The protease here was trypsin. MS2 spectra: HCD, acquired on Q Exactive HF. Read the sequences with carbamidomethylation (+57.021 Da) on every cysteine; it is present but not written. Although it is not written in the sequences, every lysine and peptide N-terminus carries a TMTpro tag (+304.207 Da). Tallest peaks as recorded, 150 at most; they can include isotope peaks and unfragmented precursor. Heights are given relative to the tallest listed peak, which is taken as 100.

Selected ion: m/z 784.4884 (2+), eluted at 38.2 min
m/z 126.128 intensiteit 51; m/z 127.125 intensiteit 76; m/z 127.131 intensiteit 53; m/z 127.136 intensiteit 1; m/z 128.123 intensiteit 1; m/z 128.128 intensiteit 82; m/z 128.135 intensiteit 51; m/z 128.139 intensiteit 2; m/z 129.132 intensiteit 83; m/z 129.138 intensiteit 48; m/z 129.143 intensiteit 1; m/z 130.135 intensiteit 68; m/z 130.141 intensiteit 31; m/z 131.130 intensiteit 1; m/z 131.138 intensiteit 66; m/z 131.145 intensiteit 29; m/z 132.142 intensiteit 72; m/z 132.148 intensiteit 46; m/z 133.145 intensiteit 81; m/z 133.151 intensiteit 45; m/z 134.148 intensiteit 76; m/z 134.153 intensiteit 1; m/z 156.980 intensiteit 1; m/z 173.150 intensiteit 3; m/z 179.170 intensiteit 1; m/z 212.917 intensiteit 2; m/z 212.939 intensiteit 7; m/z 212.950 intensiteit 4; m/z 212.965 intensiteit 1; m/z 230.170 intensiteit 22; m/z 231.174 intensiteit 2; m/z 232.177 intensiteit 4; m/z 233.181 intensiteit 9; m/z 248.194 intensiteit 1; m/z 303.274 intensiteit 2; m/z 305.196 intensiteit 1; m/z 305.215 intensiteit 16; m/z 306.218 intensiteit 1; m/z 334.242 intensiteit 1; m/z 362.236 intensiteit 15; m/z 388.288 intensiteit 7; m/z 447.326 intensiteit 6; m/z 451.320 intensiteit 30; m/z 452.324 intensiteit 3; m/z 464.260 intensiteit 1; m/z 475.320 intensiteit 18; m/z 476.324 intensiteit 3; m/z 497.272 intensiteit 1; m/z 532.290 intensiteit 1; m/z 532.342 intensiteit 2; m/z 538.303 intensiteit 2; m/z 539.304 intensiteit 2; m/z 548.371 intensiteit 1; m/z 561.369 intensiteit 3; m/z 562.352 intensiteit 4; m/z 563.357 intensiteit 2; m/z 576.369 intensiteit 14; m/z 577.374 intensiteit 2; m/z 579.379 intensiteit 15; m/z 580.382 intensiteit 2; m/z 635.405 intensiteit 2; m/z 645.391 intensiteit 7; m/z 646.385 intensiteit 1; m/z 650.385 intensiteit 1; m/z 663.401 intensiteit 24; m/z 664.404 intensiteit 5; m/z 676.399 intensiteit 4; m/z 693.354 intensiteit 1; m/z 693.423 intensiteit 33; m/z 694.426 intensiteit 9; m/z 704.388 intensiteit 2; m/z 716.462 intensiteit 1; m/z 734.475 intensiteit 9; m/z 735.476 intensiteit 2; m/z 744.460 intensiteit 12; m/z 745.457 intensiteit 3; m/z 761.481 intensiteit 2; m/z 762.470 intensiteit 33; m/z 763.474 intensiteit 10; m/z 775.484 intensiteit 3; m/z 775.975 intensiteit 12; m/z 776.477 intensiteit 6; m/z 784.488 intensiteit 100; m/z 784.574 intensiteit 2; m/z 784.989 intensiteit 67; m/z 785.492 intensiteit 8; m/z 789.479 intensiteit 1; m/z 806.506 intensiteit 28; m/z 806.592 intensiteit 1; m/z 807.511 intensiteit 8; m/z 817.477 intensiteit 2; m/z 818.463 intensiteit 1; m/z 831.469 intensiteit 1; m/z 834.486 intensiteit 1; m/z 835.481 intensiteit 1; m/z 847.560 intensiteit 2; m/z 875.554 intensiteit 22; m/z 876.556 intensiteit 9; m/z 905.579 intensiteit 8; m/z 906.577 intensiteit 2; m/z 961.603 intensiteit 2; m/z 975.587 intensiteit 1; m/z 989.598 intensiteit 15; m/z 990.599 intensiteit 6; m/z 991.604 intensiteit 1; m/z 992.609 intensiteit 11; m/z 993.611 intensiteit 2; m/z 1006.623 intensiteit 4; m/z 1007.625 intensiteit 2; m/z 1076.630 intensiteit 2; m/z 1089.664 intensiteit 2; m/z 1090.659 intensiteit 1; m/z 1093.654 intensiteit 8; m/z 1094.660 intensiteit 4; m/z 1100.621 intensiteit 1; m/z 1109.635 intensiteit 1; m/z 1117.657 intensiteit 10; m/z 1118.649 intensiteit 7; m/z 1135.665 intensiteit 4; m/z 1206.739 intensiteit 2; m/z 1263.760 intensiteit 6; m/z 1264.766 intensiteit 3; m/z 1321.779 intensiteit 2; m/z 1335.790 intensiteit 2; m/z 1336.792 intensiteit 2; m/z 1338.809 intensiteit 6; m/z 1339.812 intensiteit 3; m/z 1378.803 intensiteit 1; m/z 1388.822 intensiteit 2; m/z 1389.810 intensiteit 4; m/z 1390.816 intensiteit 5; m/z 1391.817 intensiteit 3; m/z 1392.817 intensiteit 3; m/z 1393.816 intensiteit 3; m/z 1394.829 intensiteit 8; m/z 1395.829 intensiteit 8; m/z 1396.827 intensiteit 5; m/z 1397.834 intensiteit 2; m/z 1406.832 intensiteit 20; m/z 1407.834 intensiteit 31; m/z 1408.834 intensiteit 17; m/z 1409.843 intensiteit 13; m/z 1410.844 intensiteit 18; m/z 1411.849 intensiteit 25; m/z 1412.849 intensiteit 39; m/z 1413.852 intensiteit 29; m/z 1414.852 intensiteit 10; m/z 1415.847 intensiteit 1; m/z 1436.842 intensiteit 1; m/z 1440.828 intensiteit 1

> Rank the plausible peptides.
1) GLTSVINQK, probability 0.99

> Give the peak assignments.
126.128 [reporter], 127.125 [reporter], 127.131 [reporter], 127.136 [reporter], 128.123 [reporter], 128.128 [reporter], 128.135 [reporter], 128.139 [reporter], 129.132 [reporter], 129.138 [reporter], 129.143 [reporter], 130.135 [reporter], 130.141 [reporter], 131.130 [reporter], 131.138 [reporter], 131.145 [reporter], 132.142 [reporter], 132.148 [reporter], 133.145 [reporter], 133.151 [reporter], 134.148 [reporter], 134.153 [reporter], 305.215 [intact tag], 306.218 [intact tag M+1], 334.242 [a1], 362.236 [b1], 447.326 [a2], 451.320 [y1], 452.324 [y1 M+1], 475.320 [b2], 476.324 [b2 M+1], 548.371 [a3], 561.369 [y2-H2O], 562.352 [y2-NH3], 563.357 [y2-NH3 M+1], 576.369 [b3], 577.374 [b3 M+1], 579.379 [y2], 580.382 [y2 M+1], 635.405 [a4], 645.391 [b4-H2O], 663.401 [b4], 664.404 [b4 M+1], 676.399 [y3-NH3], 693.423 [y3], 694.426 [y3 M+1], 734.475 [a5], 735.476 [a5 M+1], 744.460 [b5-H2O], 745.457 [b5-H2O M+1], 762.470 [b5], 763.474 [b5 M+1], 775.484 [precursor-H2O++], 775.975 [precursor-NH3++], 776.477 [precursor-NH3++ M+1], 784.488 [precursor++], 784.989 [precursor++ M+1], 785.492 [precursor++ M+2], 789.479 [y4-NH3], 806.506 [y4], 807.511 [y4 M+1], 847.560 [a6], 875.554 [b6], 876.556 [b6 M+1], 905.579 [y5], 906.577 [y5 M+1], 961.603 [a7], 975.587 [y6-NH3], 989.598 [b7], 990.599 [b7 M+1], 991.604 [b7 M+2], 992.609 [y6], 993.611 [y6 M+1], 1076.630 [y7-NH3], 1089.664 [a8], 1090.659 [a8 M+1], 1093.654 [y7], 1094.660 [y7 M+1], 1100.621 [b8-NH3], 1117.657 [b8], 1206.739 [y8]